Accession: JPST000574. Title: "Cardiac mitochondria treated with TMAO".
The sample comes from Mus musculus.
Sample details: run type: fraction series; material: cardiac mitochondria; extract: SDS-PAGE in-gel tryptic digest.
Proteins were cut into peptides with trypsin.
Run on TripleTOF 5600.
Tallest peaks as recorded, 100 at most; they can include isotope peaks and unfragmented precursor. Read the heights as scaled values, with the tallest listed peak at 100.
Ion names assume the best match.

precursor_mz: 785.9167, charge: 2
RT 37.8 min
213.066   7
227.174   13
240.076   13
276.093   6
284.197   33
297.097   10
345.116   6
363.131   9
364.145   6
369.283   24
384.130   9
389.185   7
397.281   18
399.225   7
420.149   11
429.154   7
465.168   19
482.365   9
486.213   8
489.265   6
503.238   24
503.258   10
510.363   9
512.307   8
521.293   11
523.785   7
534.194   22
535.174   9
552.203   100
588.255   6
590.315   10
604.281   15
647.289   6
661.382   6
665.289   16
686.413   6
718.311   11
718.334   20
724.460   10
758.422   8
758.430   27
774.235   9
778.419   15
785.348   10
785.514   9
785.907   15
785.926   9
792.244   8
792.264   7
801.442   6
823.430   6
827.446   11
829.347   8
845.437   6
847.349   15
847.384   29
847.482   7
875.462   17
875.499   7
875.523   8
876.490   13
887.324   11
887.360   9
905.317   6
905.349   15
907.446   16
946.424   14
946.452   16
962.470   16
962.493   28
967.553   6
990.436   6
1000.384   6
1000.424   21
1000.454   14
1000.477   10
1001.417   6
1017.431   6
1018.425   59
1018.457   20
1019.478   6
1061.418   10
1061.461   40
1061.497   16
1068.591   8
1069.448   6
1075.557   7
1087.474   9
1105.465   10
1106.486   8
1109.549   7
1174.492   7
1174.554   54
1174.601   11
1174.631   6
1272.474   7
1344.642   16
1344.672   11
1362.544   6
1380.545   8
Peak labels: 227.174 is b2; 284.197 is b3; 397.281 is b4; 399.225 is internal GILD; 486.213 is y4-NH3; 503.238 is y4; 510.363 is b5; 604.281 is y5; 718.334 is y6; 724.460 is b7; 829.347 is y7-H2O; 847.384 is y7; 946.452 is y8; 967.553 is b9; 1061.461 is y9; 1068.591 is b10; 1174.554 is y10; 1344.672 is y12
Proposed sequence: LLGILDVENTPC[Carbamidomethyl]AR (near certain, 99%)
Observed mass: 1569.819 Da
Order not shown by the fragments: P11-R14